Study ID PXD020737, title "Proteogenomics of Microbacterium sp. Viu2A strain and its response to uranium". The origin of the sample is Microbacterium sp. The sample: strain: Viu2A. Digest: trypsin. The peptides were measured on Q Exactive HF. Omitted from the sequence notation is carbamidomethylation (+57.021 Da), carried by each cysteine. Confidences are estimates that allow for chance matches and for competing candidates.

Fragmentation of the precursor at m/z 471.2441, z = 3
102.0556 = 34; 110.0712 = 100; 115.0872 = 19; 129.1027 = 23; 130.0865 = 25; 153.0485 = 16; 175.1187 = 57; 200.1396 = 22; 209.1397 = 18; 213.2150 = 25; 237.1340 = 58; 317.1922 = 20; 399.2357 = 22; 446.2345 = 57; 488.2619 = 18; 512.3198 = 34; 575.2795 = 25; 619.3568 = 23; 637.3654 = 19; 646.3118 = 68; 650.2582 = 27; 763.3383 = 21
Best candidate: HVISSLEAEEAAR, 0.99
Elemental formula: C59H98N18O22 | Precursor error: +0.1 ppm | Intensity explained: 65% | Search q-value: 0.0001 | Order not shown by the fragments: H1-V2, I3-L6
Interpreted peaks: 102.0556 -> imm. E; 110.0712 -> imm. H; 175.1187 -> y1; 209.1397 -> a2; 237.1340 -> b2; 317.1922 -> y3; 446.2345 -> y4; 575.2795 -> y5; 619.3568 -> b6-H2O; 637.3654 -> b6; 646.3118 -> y6
Likely also present: RLELHLDECAR [z=3] - 399.2357 -> b3; 512.3198 -> b4; 650.2582 -> y5; 763.3383 -> y6